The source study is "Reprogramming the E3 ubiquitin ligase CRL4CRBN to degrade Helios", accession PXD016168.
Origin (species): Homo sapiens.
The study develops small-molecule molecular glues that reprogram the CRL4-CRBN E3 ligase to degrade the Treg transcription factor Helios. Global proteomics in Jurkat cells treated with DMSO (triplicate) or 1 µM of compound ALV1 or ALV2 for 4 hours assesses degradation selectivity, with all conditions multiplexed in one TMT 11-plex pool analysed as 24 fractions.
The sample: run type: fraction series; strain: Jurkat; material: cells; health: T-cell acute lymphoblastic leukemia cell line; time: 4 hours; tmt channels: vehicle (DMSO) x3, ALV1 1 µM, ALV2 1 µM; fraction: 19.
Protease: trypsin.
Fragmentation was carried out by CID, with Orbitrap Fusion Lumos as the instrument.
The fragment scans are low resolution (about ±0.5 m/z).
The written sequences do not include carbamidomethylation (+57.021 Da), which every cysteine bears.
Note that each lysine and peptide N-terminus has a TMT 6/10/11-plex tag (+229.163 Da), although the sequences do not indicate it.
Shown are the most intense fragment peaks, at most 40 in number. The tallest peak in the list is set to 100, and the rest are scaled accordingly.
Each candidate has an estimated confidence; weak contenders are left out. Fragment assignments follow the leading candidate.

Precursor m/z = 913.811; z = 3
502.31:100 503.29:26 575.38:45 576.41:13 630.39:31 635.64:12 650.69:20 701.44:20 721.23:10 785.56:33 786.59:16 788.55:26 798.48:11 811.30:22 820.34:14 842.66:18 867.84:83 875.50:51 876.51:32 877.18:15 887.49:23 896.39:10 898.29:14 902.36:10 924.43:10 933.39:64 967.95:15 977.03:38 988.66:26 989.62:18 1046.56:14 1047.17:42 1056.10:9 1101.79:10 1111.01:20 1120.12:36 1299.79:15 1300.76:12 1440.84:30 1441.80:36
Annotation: y4 at 502.31, y5 at 630.39, y6 at 701.44, y7 at 788.55, y8 at 875.50, y9 at 988.66, y10 at 1101.79, y12 at 1299.79, y12++ at 650.69, b3 at 575.38, b5 at 785.56, b6 at 842.66, b10++ at 635.64, b12 at 1440.84, b12++ at 721.23, b14++ at 820.34, b16++ at 933.39, b19-H2O++ at 1046.56, y4 isotope at 503.29, b3 isotope at 576.41, b5 isotope at 786.59, y9 isotope at 989.62, y12 isotope at 1300.76
Candidate: FPTPLGPENSGNPTLLSSAQPETR (good)
Modifications: only the fixed ones
Molecular formula: C117[13C]4H192N31[15N]O40
Monoisotopic mass: 2738.4078 Da
Matched intensity: 59%
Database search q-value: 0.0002
From protein: Protein phosphatase 1 regulatory subunit 15B (PPP1R15B, Q5SWA1)
Residues: 36-59
Precursor neutral mass: 2738.411 Da
Stretches of unproven order: F1-T3, P4-L5, P7-S10, G11-N12, P13-T14, P21-R24